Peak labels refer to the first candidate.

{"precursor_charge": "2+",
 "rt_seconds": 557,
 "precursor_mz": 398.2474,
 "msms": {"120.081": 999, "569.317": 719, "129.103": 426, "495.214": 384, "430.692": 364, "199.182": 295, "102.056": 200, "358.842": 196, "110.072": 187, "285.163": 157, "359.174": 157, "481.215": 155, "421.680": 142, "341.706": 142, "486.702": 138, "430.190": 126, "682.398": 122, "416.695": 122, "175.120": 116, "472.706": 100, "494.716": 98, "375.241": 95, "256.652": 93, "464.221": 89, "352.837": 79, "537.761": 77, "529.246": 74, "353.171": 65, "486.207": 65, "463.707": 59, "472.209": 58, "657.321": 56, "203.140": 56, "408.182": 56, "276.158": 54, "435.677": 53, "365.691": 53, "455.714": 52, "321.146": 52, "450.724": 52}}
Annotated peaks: 175.120 (y1); 375.241 (y3); 256.652 (y4^2); 569.317 (y5); 285.163 (y5^2); 682.398 (y6); 341.706 (y6^2); 276.158 (y5-H2O^2); 199.182 (a2); 110.072 (imm(H))
Sequences that fit:
  LIGHTVR | 0.99
Precursor error: +5.0 ppm; Share of listed intensity explained: 30%; Backbone bonds with an ion: 5 of 6; Measured neutral mass: 794.480 Da

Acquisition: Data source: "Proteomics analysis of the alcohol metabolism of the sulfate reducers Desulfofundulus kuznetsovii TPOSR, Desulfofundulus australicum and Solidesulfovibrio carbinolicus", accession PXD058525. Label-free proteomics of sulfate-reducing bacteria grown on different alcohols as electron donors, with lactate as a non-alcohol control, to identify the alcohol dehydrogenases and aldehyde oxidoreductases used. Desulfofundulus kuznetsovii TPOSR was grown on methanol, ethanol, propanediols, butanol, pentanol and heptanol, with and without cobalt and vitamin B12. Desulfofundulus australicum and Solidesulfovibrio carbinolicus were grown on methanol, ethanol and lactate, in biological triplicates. The digest was prepared with trypsin. MS2 spectra: HCD, acquired on Orbitrap Exploris 480.